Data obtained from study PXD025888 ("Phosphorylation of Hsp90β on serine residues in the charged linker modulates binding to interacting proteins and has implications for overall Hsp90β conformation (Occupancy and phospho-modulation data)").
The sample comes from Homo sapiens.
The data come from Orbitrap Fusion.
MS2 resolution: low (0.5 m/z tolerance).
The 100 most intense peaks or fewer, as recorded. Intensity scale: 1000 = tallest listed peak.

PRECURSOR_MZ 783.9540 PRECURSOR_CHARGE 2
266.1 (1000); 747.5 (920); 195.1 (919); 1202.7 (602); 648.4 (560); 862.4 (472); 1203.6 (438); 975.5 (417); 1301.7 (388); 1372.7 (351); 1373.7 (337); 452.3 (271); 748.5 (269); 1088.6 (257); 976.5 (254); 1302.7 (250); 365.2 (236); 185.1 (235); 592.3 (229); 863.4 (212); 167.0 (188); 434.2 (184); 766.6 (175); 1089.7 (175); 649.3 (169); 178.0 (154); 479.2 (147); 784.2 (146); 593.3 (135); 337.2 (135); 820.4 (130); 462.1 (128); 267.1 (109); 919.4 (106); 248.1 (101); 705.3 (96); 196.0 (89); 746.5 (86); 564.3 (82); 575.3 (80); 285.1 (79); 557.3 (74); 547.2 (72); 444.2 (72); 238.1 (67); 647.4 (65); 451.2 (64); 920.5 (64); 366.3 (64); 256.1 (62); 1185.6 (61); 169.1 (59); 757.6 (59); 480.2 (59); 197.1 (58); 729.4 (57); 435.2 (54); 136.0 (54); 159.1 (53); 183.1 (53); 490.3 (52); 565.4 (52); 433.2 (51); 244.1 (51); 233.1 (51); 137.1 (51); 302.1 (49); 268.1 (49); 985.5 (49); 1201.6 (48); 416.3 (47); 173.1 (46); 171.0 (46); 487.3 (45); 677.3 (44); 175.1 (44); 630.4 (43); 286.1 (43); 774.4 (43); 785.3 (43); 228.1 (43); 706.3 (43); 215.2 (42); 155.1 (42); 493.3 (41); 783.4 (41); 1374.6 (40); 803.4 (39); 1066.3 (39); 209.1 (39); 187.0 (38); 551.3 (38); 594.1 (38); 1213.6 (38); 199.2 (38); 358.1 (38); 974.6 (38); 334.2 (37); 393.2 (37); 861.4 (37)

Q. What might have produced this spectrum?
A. GHAVNLLDVPVPVAR(+10.01)
Assignment confidence: 99%

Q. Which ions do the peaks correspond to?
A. 185.1 = y1+; 256.1 = y2+; 452.3 = y4+; 551.3 = y5+; 648.4 = y6+; 747.5 = y7+; 862.4 = y8+; 975.5 = y9+; 1088.6 = y10+; 1202.7 = y11+; 1301.7 = y12+; 1372.7 = y13+; 195.1 = b2+; 266.1 = b3+; 365.2 = b4+; 479.2 = b5+; 592.3 = b6+; 705.3 = b7+; 820.4 = b8+; 919.4 = b9+; 434.2 = y4-H2O+; 630.4 = y6-H2O+; 729.4 = y7-H2O+; 1185.6 = y11-NH3+; 746.5 = y14-H2O++; 178.0 = b2-NH3+; 248.1 = b3-H2O+; 462.1 = b5-NH3+; 575.3 = b6-NH3+; 803.4 = b8-NH3+; 451.2 = a5+; 564.3 = a6+; 677.3 = a7+; 167.0 = a2+ or y1-H2O+; 337.2 = a4+ or y3-H2O+; 366.3 = b4+ 13C; 480.2 = b5+ 13C; 649.3 = y6+ 13C; 706.3 = b7+ 13C; 748.5 = y7+ 13C; 863.4 = y8+ 13C; 920.5 = b9+ 13C; 976.5 = y9+ 13C; 1089.7 = y10+ 13C; 1203.6 = y11+ 13C; 1302.7 = y12+ 13C; 1373.7 = y13+ 13C

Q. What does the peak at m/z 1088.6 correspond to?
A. m/z: 1088.6 | Ion: y10+ | Description: the last 10 residues (LLDVPVPVAR), charge 1+

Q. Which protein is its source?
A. Dynamin-1-like protein (DNM1L, O00429), residues 620 to 634.